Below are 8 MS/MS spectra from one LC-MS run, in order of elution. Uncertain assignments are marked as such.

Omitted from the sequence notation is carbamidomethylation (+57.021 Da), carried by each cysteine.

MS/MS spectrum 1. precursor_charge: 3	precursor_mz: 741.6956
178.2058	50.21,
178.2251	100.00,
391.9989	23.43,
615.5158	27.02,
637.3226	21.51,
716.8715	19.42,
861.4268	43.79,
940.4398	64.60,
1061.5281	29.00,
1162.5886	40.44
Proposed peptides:
  TK[GG]SDSGTAAQTSLDIDKNEK (prob. 90%)
Order taken from the database: T1-K2, S3-T7, A8-Q10, S12-L13, D14-K20
Annotated peaks: 637.3226 y11-17^2+, 716.8715 y13^2+, 861.4268 y7, 940.4398 y18^2+, 1061.5281 y9, 1162.5886 y10

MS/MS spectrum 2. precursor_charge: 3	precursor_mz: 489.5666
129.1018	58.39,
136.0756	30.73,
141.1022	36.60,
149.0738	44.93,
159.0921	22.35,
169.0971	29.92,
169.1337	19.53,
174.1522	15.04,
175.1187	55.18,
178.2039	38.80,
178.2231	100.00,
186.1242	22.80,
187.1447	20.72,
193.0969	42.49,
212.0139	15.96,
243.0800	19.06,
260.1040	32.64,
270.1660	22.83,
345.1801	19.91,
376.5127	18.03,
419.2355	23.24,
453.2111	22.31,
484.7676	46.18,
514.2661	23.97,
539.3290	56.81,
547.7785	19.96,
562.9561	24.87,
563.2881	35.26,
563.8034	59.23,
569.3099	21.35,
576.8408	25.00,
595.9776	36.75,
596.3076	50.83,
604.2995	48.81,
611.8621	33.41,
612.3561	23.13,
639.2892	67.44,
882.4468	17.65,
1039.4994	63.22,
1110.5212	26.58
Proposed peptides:
  MQPASAK[GG]WYDR (prob. 99%)
Order taken from the database: M1-Q2, S5-K7, Y9-D10
Annotated peaks: 136.0756 imm. Y, 159.0921 imm. W, 175.1187 y1, 243.0800 b2-17, 260.1040 b2, 453.2111 y3, 604.2995 y9^2+, 639.2892 y4, 1039.4994 y7, 1110.5212 y8

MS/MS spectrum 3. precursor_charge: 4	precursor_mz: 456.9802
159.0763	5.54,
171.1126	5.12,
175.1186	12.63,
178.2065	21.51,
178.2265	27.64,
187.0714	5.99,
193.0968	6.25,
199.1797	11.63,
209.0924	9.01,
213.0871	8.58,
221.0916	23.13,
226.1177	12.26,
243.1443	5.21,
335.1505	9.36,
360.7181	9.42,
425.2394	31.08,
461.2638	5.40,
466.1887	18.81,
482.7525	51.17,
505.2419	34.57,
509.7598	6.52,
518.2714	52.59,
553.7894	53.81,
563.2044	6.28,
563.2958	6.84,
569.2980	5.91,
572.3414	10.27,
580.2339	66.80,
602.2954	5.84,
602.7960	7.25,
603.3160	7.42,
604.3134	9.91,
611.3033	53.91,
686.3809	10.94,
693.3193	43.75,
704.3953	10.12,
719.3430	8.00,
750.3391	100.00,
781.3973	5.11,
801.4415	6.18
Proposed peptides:
  NKFDVDAADEK[GG]FRR (prob. 99%)
Order taken from the database: N1-K2, F3-D4, K11-R13
Annotated peaks: 159.0763 int. DA-28, 175.1186 y1, 187.0714 int. DA, 226.1177 b2-17, 243.1443 b2, 360.7181 y4^2+, 425.2394 y5^2+, 461.2638 y3-17, 482.7525 y6^2+, 505.2419 b4, 509.7598 y7-17^2+, 518.2714 y7^2+, 553.7894 y8^2+, 602.2954 y9-18^2+, 602.7960 y9-17^2+, 604.3134 b5, 611.3033 y9^2+, 719.3430 b6

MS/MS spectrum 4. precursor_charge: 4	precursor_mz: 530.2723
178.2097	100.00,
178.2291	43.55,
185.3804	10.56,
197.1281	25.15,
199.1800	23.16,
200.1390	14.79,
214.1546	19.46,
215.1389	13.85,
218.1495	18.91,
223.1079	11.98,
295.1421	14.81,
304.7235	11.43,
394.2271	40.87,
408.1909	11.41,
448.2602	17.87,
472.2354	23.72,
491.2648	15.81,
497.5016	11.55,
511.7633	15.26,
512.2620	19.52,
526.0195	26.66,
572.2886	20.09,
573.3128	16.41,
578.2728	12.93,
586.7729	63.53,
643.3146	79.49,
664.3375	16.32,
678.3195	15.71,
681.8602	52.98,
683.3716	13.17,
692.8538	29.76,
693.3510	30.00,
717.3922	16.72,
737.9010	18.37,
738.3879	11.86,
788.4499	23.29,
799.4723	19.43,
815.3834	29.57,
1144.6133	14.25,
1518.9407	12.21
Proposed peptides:
  QLYSK[GG]VINDKHDDVMAK (prob. 99%)
Order taken from the database: Q1-K5, N8-D9, V14-M15, A16-K17
Annotated peaks: 200.1390 y2-18, 214.1546 a2, 218.1495 y2, 408.1909 y7^2+, 448.2602 y4, 472.2354 y8^2+, 526.0195 precursor-17^4+, 586.7729 y10^2+, 643.3146 y11^2+, 678.3195 y6, 692.8538 y12^2+, 693.3510 y12^2+ isotope, 815.3834 y7

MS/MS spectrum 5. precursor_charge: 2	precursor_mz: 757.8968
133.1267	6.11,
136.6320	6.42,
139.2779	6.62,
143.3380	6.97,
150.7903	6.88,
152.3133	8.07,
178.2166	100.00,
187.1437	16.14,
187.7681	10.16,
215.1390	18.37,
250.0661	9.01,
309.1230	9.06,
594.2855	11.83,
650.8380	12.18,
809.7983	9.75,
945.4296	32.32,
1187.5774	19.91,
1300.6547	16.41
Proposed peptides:
  TIIK[GG]SGDQTFYK (prob. 90%)
Order taken from the database: T1-I2, S5-K12
Annotated peaks: 187.1437 a2, 215.1390 b2, 594.2855 y9^2+, 650.8380 y10^2+, 945.4296 y8, 1187.5774 y9, 1300.6547 y10

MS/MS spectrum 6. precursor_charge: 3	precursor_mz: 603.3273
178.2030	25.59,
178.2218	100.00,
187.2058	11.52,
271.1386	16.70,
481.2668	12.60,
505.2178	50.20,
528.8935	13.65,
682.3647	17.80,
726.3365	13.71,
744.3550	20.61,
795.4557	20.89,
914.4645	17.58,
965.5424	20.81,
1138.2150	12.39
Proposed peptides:
  SK[GG]VDEAVAVLQAHQAK (prob. 90%)
Order taken from the database: S1-A6, Q11-K16
Annotated peaks: 682.3647 y6, 726.3365 b6-18, 744.3550 b6, 795.4557 y7, 914.4645 b8, 965.5424 y9

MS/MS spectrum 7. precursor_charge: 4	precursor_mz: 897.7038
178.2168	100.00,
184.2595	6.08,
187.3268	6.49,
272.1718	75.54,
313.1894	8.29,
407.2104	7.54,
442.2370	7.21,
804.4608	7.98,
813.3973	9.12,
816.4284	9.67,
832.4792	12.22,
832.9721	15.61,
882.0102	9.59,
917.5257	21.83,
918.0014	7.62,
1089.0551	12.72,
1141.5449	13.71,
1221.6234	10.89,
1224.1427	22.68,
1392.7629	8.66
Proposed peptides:
  QAIEELEGAAEPEEEEAVGMPKPLQK[GG]VLADPR (prob. 50%)
  QAIEELEGAAEPEEEEAVGMPK[GG]PLQKVLADPR (prob. 40%)
Same sequence; the site is what is uncertain.
Annotated peaks, assuming the first: 272.1718 y2, 313.1894 b3, 442.2370 b4, 813.3973 b7, 816.4284 y21^3+, 832.4792 y14^2+, 882.0102 y15^2+, 917.5257 y16^2+, 1141.5449 b11, 1224.1427 y21^2+

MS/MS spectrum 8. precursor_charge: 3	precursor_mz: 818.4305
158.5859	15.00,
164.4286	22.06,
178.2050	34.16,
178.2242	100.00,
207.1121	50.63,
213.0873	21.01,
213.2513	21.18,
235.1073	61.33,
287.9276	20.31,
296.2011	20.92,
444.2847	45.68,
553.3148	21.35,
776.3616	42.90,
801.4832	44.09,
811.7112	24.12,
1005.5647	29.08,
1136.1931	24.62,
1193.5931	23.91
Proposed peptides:
  SFLPEK[GG]SGYPDIGFPLFPLSK (prob. 60%)
Annotated peaks: 207.1121 a2, 235.1073 b2, 444.2847 y4, 776.3616 int. PEK[GG]SGY, 801.4832 y7, 1005.5647 y9

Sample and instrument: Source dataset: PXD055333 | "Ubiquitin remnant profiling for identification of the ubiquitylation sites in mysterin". Source species: Homo sapiens. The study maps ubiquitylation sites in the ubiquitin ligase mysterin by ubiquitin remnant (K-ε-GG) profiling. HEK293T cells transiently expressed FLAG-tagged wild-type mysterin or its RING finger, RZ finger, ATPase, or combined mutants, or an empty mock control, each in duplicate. Sample conditions: strain: HEK293T; material: cells; genotype: mysterin wild type overexpression; extract: K-ε-GG ubiquitin remnant peptide enrichment. The digestion used trypsin. Recorded with HCD fragmentation (instrument: Orbitrap Fusion Lumos).